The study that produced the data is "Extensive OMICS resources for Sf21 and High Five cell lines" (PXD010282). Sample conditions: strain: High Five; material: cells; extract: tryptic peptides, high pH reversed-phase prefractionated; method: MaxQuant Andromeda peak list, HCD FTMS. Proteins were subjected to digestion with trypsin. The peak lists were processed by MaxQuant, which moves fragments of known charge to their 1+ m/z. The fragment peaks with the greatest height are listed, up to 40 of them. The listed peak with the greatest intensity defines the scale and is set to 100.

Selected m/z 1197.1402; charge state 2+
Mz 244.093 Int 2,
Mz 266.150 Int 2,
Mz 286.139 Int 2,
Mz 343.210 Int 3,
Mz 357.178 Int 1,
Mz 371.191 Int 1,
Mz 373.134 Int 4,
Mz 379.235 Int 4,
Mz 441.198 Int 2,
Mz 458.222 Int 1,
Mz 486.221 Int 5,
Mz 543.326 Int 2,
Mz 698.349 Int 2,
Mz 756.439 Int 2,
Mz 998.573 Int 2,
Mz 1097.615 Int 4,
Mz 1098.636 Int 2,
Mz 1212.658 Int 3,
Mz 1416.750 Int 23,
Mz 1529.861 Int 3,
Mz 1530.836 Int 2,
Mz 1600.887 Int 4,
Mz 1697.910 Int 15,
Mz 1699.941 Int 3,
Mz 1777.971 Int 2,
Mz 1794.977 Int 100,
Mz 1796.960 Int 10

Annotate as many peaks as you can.
int. EN 244.093, int. PPA 266.150, b3 286.139, y3 343.210, b4 357.178, int. GAEL 371.191, int. DGAE 373.134, int. LPPA 379.235, b5 486.221, y5 543.326, y7 756.439, y9 998.573, y11 1212.658, y13 1416.750, y15 1600.887, y16 1697.910, y17-NH3 1777.971, y17 1794.977

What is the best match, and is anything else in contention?
LDGAELPPAIGFDVLENVSLPAR - very strong, 99%

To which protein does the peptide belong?
Nuclear RNA export factor 1 (LOC113495664, A0A7E5VQ76, Trichoplusia ni), residues 327 to 349.

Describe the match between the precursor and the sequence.
Error +0.8 ppm vs. calculated m/z 1197.1392.

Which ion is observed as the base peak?
That peak, m/z 1794.977, is y17: the last 17 residues (PPAIGFDVLENVSLPAR), charge 1+.